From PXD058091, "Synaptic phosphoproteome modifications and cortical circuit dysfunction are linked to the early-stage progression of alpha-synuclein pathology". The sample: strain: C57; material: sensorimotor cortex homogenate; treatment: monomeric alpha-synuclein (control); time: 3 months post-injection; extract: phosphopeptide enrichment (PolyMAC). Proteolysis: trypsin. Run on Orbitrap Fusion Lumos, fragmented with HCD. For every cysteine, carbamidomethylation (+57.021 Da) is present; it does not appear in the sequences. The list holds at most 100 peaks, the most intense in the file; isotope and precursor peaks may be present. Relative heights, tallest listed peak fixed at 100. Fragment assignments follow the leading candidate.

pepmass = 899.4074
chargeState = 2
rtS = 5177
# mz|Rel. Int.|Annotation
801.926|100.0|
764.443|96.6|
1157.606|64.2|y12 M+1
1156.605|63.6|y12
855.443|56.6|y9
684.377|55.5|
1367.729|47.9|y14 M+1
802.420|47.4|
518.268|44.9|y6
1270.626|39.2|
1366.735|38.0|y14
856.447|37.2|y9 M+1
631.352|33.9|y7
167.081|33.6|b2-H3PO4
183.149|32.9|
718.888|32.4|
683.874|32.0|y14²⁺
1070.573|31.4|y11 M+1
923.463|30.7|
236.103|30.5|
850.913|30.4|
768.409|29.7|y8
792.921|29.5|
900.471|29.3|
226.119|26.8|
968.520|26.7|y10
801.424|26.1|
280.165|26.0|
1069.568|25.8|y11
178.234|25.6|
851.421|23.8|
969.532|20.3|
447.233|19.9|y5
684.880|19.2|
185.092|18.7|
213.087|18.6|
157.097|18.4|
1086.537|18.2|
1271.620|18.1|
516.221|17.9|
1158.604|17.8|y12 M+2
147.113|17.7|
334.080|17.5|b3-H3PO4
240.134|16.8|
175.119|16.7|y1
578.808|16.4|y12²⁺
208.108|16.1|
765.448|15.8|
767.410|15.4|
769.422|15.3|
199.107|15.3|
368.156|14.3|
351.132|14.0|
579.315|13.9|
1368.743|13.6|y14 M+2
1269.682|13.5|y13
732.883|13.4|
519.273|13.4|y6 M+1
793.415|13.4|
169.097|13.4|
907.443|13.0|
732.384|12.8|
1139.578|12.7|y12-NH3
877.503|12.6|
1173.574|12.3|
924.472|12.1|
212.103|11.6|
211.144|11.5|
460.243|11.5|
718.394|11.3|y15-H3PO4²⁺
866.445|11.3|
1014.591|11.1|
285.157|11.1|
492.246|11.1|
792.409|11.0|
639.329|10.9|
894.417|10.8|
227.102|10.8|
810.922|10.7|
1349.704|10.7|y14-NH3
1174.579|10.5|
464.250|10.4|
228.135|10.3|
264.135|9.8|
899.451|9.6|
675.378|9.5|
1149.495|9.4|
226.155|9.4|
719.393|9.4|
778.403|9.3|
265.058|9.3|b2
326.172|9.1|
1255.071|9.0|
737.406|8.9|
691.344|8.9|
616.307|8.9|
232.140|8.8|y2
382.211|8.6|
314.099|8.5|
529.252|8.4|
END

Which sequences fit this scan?
S(ph)PS(ph)PISTLSHLAGSAGR - fairly high, 90%

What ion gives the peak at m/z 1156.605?
The signal at m/z 1156.605 corresponds to y12, namely the last 12 residues (STLSHLAGSAGR), charge 1+.

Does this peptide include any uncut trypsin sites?
No, none.

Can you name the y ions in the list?
y1, y2, y5, y6, y7, y8, y9, y10, y11, y12, y13 and y14.